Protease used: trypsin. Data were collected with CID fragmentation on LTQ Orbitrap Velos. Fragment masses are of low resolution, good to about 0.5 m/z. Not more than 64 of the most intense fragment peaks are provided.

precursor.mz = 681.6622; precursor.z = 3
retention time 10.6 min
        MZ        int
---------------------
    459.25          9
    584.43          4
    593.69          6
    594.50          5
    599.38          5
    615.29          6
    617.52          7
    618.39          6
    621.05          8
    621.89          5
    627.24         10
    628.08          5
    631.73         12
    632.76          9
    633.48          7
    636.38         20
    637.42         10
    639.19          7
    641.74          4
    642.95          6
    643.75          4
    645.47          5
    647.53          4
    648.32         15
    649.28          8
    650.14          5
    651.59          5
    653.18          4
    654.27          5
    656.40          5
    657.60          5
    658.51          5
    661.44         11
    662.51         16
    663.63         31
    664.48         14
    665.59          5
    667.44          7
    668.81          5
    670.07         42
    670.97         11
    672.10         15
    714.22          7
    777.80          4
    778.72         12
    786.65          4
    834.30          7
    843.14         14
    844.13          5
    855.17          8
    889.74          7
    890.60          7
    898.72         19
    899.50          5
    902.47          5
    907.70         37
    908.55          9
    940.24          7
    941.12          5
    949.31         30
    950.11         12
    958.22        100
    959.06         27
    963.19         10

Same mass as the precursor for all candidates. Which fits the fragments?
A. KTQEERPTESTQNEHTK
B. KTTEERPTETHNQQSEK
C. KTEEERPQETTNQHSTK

KTEEERPQETTNQHSTK (C).

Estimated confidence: 0.99
Labelled peaks:
958.22 y(16)^2
907.70 y(15)^2
898.72 b(15)^2 or y(15)-H2O^2
843.14 y(14)^2
778.72 y(13)^2